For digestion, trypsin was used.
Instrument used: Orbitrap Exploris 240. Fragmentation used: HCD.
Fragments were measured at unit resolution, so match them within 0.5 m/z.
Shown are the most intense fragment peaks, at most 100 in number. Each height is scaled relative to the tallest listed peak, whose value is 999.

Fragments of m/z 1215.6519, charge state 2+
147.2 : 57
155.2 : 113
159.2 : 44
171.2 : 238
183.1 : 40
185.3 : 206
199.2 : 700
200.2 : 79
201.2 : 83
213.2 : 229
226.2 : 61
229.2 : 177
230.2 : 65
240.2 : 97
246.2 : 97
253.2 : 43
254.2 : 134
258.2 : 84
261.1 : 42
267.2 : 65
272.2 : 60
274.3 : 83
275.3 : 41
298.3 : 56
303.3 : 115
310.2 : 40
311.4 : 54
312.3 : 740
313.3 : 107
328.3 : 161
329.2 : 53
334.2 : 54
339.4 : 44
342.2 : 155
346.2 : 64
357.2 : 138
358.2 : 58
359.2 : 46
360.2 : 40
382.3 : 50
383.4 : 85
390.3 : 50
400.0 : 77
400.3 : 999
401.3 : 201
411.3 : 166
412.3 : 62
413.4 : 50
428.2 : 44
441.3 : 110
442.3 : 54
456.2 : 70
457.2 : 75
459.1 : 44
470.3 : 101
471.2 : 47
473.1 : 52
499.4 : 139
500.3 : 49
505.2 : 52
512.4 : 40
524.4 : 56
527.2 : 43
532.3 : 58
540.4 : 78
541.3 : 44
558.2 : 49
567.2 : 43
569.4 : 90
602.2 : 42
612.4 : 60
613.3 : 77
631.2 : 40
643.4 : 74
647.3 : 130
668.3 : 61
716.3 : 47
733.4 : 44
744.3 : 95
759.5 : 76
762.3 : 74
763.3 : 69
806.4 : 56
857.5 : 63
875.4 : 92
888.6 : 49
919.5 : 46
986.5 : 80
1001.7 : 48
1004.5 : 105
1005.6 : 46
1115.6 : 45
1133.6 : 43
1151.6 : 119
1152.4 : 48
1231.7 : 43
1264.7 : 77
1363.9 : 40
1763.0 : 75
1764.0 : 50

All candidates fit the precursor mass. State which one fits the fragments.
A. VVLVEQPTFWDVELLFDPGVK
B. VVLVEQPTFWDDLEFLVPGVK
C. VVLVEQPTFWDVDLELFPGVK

Option B.

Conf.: firm
Peaks accounted for: y1 (147.2), immonium W (159.2), a2 (171.2), b2 (199.2), y2-17 (229.2), y2 (246.2), y3 (303.3), b3 (312.3), y4-18 (382.3), a4 (383.4), y4 (400.3), y4 isotope (401.3), b4 (411.3), b4 isotope (412.3), y5 (499.4), y5 isotope (500.3), a5 (512.4), b5 (540.4), y6 (612.4), b6 (668.3), y7 (759.5), y8 (888.6), y9 (1001.7), y11 (1231.7), y15 (1763.0), y15 isotope (1764.0)